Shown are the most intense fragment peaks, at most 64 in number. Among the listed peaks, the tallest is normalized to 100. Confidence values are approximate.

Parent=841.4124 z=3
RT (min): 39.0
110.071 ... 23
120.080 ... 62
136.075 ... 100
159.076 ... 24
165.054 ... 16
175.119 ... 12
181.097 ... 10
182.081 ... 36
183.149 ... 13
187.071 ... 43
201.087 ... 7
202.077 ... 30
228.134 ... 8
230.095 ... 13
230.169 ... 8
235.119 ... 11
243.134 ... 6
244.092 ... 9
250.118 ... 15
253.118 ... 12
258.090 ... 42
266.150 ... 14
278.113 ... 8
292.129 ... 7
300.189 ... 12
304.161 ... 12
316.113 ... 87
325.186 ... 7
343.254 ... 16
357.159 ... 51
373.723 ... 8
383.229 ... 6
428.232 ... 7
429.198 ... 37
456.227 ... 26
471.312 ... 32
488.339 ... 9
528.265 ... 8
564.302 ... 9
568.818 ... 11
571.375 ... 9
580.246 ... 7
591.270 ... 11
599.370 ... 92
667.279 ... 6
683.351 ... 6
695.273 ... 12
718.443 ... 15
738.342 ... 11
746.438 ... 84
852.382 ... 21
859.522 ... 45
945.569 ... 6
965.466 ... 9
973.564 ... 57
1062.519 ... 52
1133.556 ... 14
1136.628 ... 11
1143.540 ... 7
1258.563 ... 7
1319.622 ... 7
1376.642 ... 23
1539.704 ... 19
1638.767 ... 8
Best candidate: (+229.16)-LQQFLNYQDGQEQHPTLAY
Match probability: 90%
Alternative assignments: -
Modified residues: a TMT 6/10/11-plex tag on the N-terminus; Elemental formula: C111[13C]4H169N28[15N]O35; Calculated mass: 2521.2440 Da; Precursor mass error: -11.4 ppm; Explained intensity: 50%; Cleavages seen: 12 of 18; From protein: 3,4-dihydroxy-2-butanone 4-phosphate synthase (ribB, A0A411DK72); Order not shown by the fragments: G10-H14, P15-L17
Fragment assignments: 182.08 [y_1]; 253.12 [y_2]; 564.30 [y_5]; 1143.54 [y_10]; 1258.56 [y_11]; 343.25 [b_1]; 471.31 [b_2]; 599.37 [b_3]; 746.44 [b_4]; 859.52 [b_5]; 973.56 [b_6]; 1136.63 [b_7]; 683.35 [y_6-H2O]; 571.38 [a_3]; 718.44 [a_4]; 945.57 [a_6]; 228.13 [internal LN]; 235.12 [internal HP]; 244.09 [internal QD]; 250.12 [internal NY-CO]; 278.11 [internal NY]; 292.13 [internal YQ]; 383.23 [internal PTLA]; 110.07 [immonium H]; 120.08 [immonium F]; 136.08 [immonium Y]; 230.17 [tag ion]

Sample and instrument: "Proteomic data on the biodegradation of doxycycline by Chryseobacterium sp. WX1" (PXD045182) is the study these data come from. The analysed material came from Chryseobacterium sp. P567. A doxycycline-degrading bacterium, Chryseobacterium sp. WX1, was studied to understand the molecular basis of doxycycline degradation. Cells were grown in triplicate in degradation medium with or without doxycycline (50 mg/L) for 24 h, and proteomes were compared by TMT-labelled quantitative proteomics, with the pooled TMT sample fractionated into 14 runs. Sample conditions: strain: WX1; material: cells; time: 24 h; medium: doxycycline degradation medium. Digestion: trypsin. The peptide ions were fragmented by HCD; the mass spectrometer was Orbitrap Exploris 480.